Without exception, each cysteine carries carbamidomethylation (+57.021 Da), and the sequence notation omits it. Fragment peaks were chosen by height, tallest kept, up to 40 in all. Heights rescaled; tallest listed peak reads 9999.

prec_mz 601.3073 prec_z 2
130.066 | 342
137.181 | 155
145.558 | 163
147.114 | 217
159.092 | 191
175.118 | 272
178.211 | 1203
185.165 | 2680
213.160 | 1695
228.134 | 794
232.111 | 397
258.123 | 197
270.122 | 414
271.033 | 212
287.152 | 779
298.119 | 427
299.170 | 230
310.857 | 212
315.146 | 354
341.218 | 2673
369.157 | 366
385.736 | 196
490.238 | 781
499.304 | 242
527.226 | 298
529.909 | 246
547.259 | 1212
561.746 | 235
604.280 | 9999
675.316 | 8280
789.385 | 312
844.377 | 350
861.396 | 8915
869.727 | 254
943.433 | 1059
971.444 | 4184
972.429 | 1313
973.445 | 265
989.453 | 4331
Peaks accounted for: 175.118 (y1) | 490.238 (y6) | 547.259 (y7) | 604.280 (y8) | 675.316 (y9) | 861.396 (y10) | 989.453 (y11) | 213.160 (b2) | 341.218 (b3) | 844.377 (y10-NH3) | 971.444 (y11-H2O) | 972.429 (y11-NH3) | 185.165 (a2) | 228.134 (int VQ) | 258.123 (int WA) | 287.152 (int QW-CO) | 315.146 (int QW) | 159.092 (imm W)
Likeliest peptide: IVQWAGGGGGGSR (confidence 0.99)
Formula: C51H80N18O16
Mass error: +0.1 ppm
Explained intensity: 87%
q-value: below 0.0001
Residues the ladder does not order: I1-V2, G8-S12

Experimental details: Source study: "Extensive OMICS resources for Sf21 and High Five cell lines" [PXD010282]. The study covers Spodoptera frugiperda and Trichoplusia ni. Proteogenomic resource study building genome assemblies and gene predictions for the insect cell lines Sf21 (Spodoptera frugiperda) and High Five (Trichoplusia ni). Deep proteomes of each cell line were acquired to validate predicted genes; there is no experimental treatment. Sample conditions: strain: High Five; material: cells; extract: tryptic peptides, high pH reversed-phase prefractionated; method: MaxQuant Andromeda peak list, HCD FTMS. Protein digestion was performed with trypsin. Fragment peaks have been charge-reduced to 1+ wherever their charge could be determined.